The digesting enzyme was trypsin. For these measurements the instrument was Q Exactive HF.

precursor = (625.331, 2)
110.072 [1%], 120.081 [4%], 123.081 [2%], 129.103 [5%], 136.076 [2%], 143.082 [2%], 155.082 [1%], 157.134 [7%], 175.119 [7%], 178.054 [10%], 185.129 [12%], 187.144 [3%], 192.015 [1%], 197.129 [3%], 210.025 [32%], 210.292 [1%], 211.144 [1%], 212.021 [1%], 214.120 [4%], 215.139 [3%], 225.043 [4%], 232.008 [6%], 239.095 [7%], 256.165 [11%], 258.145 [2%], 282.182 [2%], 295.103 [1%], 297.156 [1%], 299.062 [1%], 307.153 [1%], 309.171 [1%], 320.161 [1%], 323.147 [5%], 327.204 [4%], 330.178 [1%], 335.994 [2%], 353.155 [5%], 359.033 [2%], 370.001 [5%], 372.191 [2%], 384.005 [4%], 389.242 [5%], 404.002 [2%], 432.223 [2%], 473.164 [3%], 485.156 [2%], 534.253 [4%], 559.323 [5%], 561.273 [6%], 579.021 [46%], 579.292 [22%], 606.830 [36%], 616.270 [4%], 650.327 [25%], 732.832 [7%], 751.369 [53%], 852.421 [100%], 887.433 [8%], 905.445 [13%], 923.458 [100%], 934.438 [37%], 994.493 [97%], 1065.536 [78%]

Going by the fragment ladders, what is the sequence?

The precursor ion at m/z 625.331 carries charge 2+, so its neutral mass is 1248.647 Da.

y ions, from the C-terminus, starting at water plus a proton (19.018):
y1 175.119: +156.101 = R
y3 432.223: +257.104 = a gap that may be A + W, or E + Q (this step gives no order)
y4 579.292: +147.069 = F
y5 650.327: +71.035 = A
y6 751.369: +101.042 = T
y7 852.421: +101.052 = T
y8 923.458: +71.037 = A
y9 994.493: +71.035 = A
y10 1065.536: +71.043 = A
From the last y ion up to MH+: 184.12 = a gap that may be A + L/I (this step gives no order)

Here is the b series, read from the N-terminus and starting from a proton (1.007):
b2 185.129: +184.122 = a gap that may be A + L/I (this step gives no order)
b3 256.165: +71.036 = A
b4 327.204: +71.039 = A

Reading, N- to C-terminus: [184.122]AAATTAF[257.104]R (unresolved stretches are given as masses).

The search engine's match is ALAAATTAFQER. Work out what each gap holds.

Gap 184.122 -> AL (184.121)
Gap 257.104 -> QE (257.101)
Peptide mass: 1248.646 Da (calculated).

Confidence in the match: 99%
Fragment ions: 923.458 -> y8, 852.421 -> y7, 994.493 -> y9, 1065.536 -> y10, 751.369 -> y6, 650.327 -> y5, 579.292 -> y4, 905.445 -> y8-H2O, 185.129 -> b2, 256.165 -> b3, 157.134 -> a2, 175.119 -> y1, 561.273 -> y4-H2O, 214.120 -> int(AAA), 327.204 -> b4, 120.081 -> imm(F), 143.082 -> int(AA), 432.223 -> y3, 320.161 -> int(TAF)